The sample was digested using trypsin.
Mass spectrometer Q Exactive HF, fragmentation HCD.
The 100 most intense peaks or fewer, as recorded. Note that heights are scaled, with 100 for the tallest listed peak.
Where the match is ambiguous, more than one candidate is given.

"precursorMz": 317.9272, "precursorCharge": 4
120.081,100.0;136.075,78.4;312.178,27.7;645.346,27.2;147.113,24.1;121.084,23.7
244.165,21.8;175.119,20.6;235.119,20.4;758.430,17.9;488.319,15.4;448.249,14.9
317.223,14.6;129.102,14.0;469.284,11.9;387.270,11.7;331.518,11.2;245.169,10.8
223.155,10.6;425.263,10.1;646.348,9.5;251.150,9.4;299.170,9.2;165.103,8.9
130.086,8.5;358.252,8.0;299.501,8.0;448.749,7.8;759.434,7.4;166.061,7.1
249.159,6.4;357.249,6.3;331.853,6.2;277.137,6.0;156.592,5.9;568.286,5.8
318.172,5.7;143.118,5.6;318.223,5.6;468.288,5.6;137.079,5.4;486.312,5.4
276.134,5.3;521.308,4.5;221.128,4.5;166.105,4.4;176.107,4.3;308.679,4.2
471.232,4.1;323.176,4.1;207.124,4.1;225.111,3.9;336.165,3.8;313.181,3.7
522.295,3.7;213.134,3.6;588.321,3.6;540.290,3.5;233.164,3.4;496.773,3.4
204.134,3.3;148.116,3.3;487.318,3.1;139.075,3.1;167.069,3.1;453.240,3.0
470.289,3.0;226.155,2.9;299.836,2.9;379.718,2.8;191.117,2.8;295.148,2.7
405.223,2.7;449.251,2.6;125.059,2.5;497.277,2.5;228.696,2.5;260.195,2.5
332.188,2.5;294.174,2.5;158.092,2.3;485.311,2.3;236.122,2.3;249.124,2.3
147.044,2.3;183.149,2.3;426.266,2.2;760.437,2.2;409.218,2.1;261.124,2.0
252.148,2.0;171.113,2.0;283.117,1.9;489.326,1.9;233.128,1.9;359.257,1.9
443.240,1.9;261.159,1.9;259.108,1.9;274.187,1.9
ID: IYPHLGYIHR
How sure: near certain
Alternatives: none close
Error: -2.3 ppm | Intensity explained: 40% | Bonds covered: 8 of 9 | Order not fixed by the main ion series: I1-Y2
What each peak is: immonium Y 136.075, immonium Y isotope 137.079, y2++ 156.592, y1-NH3 158.092, y1 175.119, y3++ 213.134, a2 249.159, y2-NH3 295.148, y7+++ 299.170, y7+++ isotope 299.501, y7+++ 2nd isotope 299.836, y2 312.178, y2 isotope 313.181, y5++ 323.176, y8+++ 331.518, y8+++ isotope 331.853, y8+++ 2nd isotope 332.188, y6++ 379.718, internal PHLG 405.223, y3 425.263, y3 isotope 426.266, y7++ 448.249, y7++ isotope 448.749, y7++ 2nd isotope 449.251, internal HLGY 471.232, y8++ 496.773, y8++ isotope 497.277, internal PHLGY 568.286, y4 588.321, y5 645.346, y5 isotope 646.348, y6 758.430, y6 isotope 759.434, y6 2nd isotope 760.437